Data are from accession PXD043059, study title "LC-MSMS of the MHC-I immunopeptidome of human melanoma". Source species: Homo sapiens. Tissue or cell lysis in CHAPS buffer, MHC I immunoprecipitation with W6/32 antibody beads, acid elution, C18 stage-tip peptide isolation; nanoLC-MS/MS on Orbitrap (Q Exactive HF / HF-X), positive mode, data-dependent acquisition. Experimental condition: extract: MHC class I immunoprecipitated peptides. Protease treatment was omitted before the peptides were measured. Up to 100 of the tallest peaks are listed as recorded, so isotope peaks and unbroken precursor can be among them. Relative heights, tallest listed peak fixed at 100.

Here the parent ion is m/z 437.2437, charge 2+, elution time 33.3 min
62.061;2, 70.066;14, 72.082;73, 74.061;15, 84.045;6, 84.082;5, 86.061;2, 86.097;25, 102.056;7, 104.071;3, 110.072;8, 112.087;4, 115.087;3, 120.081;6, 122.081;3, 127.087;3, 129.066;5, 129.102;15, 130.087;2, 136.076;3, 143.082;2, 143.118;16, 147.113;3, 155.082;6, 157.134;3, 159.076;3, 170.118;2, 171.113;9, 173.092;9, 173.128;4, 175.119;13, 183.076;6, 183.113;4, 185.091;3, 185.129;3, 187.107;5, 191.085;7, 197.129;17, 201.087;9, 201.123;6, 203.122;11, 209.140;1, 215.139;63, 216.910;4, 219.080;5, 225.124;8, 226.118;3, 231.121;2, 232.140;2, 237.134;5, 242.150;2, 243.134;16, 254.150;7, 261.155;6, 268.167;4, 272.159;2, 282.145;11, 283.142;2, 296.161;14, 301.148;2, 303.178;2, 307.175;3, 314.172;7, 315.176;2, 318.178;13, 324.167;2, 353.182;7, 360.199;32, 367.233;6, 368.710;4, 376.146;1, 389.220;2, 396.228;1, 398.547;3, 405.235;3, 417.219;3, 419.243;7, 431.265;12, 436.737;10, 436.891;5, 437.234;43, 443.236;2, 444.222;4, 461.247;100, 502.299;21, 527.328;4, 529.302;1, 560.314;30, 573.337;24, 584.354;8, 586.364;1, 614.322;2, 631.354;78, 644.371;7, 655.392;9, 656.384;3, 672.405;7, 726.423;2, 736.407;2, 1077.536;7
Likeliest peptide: EIAVTGAGR
Assignment confidence: near certain
Elemental formula: C36H64N12O13
Precursor mass error: +1.4 ppm
Explained intensity: 58%
Bond coverage: 7 of 8
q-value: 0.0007
Organism: Homo sapiens
Observed mass: 872.473 Da
Labelled peaks: 72.08 V immonium, 74.06 T immonium, 84.05 E-18 immonium, 86.10 L/I immonium, 102.06 a1, 112.09 R-17 immonium, 129.07 GA internal, 143.12 AV-28 internal, 157.13 IA-28 internal, 159.08 TG internal, 171.11 AV internal, 173.13 VT-28 internal, 175.12 y1, 183.11 VT-18 internal, 185.13 IA internal, 201.12 VT internal, 215.14 a2, 225.12 b2-18, 232.14 y2, 243.13 b2, 254.15 AVT-18 internal, 272.16 AVT internal, 296.16 b3-18, 303.18 y3, 307.18 y7-18^2, 314.17 b3, 315.18 b3 iso1, 360.20 y4, 443.24 y5-18, 444.22 y5-17, 461.25 y5, 560.31 y6, 614.32 y7-17, 631.35 y7, 726.42 y8-18